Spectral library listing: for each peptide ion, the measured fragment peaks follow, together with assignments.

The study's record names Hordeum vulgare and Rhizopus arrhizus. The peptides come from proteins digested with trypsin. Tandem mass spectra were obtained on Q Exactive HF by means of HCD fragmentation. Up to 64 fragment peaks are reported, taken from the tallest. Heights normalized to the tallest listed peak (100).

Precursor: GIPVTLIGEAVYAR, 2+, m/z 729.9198
102.055 16 "immonium E", 136.076 83 "immonium Y", 143.118 19 "a2"
159.089 13, 165.917 13, 169.133 73
173.869 12, 175.119 15 "y1", 197.129 40
207.113 43, 211.306 11, 213.408 11
227.103 19, 235.108 65, 259.201 13
268.163 12 "b3", 280.166 36 "internal PVT-H2O", 298.176 38 "internal PVT"
302.296 83, 355.705 12, 383.264 16
393.250 17, 410.608 13, 411.261 23 "internal IPVT"
461.997 13, 531.796 14, 579.320 22 "y5"
609.195 13, 708.357 18 "y6", 738.382 14
755.405 18, 765.389 100 "y7", 766.382 26
878.469 54 "y8", 991.558 25 "y9", 992.546 17
1092.603 59 "y10", 1094.575 18, 1288.693 13
Assignment confidence: 0.99

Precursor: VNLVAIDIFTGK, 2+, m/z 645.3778
101.071 4, 110.072 6, 120.081 17 "immonium F"
129.102 11 "y1-H2O", 130.086 6 "y1-NH3", 136.075 11
138.680 3, 145.438 3, 147.112 9 "y1"
148.397 4, 157.133 5, 169.097 10
171.114 6 "internal VA", 185.165 9 "internal LV-CO", 186.124 10 "a2"
187.144 8, 197.092 11 "b2-NH3", 200.139 7 "internal NL-CO"
201.123 7 "internal ID-CO", 204.134 11 "y2", 213.159 4 "internal LV"
214.119 100 "b2", 215.140 4, 228.135 8 "internal NL"
229.118 5 "internal ID", 242.607 3, 244.123 3
262.150 3, 282.182 9, 284.197 4 "internal LVA"
300.155 18 "internal AID", 301.971 15, 305.181 15 "y3"
327.202 30 "b3", 353.213 4, 381.247 10
383.771 3, 385.242 4, 399.223 7 "internal VAID"
452.249 17 "y4", 534.817 5, 565.335 12 "y5"
633.780 4, 680.359 9 "y6", 793.440 7 "y7"
864.479 24 "y8", 963.543 13 "y9", 1076.606 6
1153.753 4
Assignment confidence: 0.99